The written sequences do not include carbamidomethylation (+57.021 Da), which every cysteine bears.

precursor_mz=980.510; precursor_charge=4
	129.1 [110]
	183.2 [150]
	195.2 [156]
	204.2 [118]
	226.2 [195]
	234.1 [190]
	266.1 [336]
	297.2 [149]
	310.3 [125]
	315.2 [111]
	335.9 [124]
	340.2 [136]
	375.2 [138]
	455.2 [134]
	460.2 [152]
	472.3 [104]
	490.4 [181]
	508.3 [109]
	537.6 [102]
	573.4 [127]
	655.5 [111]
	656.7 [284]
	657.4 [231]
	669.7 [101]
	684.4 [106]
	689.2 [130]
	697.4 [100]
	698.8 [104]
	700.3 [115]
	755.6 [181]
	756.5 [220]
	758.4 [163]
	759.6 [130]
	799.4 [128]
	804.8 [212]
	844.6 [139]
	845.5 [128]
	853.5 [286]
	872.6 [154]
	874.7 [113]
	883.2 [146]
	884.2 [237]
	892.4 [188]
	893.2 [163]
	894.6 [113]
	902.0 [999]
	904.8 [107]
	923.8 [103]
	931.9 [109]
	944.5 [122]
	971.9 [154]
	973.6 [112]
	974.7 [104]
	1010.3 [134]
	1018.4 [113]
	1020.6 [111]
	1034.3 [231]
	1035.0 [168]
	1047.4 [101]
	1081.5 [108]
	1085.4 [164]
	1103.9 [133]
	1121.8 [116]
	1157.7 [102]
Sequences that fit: no reliable match
Observed mass: 3918.011 Da

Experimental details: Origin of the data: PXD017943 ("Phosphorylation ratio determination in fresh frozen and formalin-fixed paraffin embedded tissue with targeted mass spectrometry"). Organism(s): Homo sapiens. Tissue sections lysed in Rapigest (FFPE after xylene/ethanol deparaffinisation, 90°C), reduced, alkylated, trypsin digested, spiked with SIL peptides, C18 desalted and Fe-NTA enriched on AssayMAP Bravo; PRM on Orbitrap Fusion Lumos. The sample: material: formalin-fixed paraffin-embedded brain tissue; clinical group: glioblastoma multiforme. Instrument | Orbitrap Fusion Lumos. Fragment tolerance: 0.5 m/z.